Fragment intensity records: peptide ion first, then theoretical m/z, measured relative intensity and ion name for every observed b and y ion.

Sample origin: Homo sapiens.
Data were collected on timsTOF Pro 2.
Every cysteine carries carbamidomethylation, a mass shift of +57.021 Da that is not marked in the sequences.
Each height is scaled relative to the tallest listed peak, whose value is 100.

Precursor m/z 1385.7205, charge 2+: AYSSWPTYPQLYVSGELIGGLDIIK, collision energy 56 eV
322.14 : 57 (b3),
595.25 : 76 (b5),
601.39 : 60 (y5),
658.41 : 34 (y6),
692.30 : 17 (b6),
715.43 : 96 (y7),
793.35 : 34 (b7),
828.52 : 50 (y8),
941.60 : 54 (y9),
956.41 : 100 (b8),
1053.47 : 7 (b9),
1127.67 : 54 (y11),
1181.53 : 35 (b10),
1214.70 : 10 (y12),
1294.61 : 44 (b11),
1313.77 : 32 (y13)

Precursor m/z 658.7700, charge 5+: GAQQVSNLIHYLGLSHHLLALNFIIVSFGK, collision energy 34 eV
257.12 : 27 (b3),
269.16 : 32 (y5^2),
325.70 : 25 (y6^2),
351.20 : 27 (y3),
382.24 : 33 (y7^2),
385.18 : 19 (b4),
438.23 : 43 (y4),
484.25 : 13 (b5),
537.30 : 36 (y5),
650.39 : 100 (y6),
763.47 : 17 (y7),
791.42 : 29 (b15^2),
910.54 : 16 (y8),
911.49 : 13 (b9),
928.48 : 10 (b17^2),
985.02 : 16 (b18^2),
1041.57 : 23 (b19^2),
1077.08 : 25 (b20^2),
1133.63 : 19 (b21^2),
1190.65 : 19 (b22^2),
1324.70 : 2 (b12),
1453.33 : 2 (y26^2)

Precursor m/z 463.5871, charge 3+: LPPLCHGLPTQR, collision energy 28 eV
388.20 : 47 (b7^2),
404.23 : 41 (y3),
404.72 : 53 (y7^2),
484.74 : 52 (y8^2),
501.28 : 42 (y4),
541.28 : 73 (y9^2),
589.81 : 100 (y10^2),
614.36 : 31 (y5),
638.33 : 35 (y11^2),
671.38 : 62 (y6),
775.39 : 4 (b7),
808.44 : 19 (y7),
888.48 : 30 (b8),
968.47 : 33 (y8),
1081.56 : 17 (y9),
1086.58 : 4 (b10),
1178.61 : 11 (y10)

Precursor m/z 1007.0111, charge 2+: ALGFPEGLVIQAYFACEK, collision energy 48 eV
389.22 : 100 (b4),
436.19 : 64 (y3),
486.27 : 61 (b5),
507.22 : 22 (y4),
615.31 : 80 (b6),
654.29 : 60 (y5),
672.34 : 52 (b7),
785.42 : 23 (b8),
817.35 : 47 (y6),
884.49 : 26 (b9),
888.39 : 71 (y7),
997.57 : 57 (b10),
1016.45 : 60 (y8),
1125.63 : 33 (b11),
1129.53 : 15 (y9),
1196.67 : 44 (b12),
1228.60 : 42 (y10),
1506.80 : 32 (b14)